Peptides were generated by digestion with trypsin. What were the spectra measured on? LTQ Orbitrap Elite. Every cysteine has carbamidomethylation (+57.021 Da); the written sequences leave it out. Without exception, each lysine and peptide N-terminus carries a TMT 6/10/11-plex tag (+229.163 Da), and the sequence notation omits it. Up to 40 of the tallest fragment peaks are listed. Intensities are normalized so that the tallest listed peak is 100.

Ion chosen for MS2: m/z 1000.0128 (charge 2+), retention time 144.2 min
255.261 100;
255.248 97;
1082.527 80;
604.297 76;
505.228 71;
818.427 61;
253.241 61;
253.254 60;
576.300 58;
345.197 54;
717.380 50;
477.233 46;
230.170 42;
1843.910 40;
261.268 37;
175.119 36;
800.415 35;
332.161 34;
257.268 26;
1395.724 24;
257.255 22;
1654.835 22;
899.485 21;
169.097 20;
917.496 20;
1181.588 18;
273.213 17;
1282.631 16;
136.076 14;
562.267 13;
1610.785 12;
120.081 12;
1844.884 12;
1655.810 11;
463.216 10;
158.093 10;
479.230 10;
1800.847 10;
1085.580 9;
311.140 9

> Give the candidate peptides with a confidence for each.
DCVITVPAYFTQAER (0.99)

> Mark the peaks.
1082.527 y9, 604.297 b3, 505.228 b2, 818.427 b5, 576.300 a3, 345.197 b1, 717.380 b4, 477.233 a2, 230.170 intact tag, 175.119 y1, 800.415 b5-H2O, 332.161 internal PAY, 1395.724 b10, 1654.835 y14, 899.485 b6-H2O, 169.097 internal PA, 917.496 b6, 1181.588 y10, 1282.631 y11, 136.076 imm Y, 120.081 imm F, 158.093 y1-NH3, 479.230 internal PAYF, 1085.580 b8, 311.140 internal YF

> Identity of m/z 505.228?
The peak at m/z 505.228 belongs to b2, i.e. the first 2 residues (DC), charge 1+.

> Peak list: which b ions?
b1, b2, b3, b4, b5, b6, b8 and b10.

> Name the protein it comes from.
Hypoxia up-regulated protein 1 (MGAL_10B092176A, A0A8B6D4X4), residues 161 to 175.

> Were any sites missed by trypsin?
None present.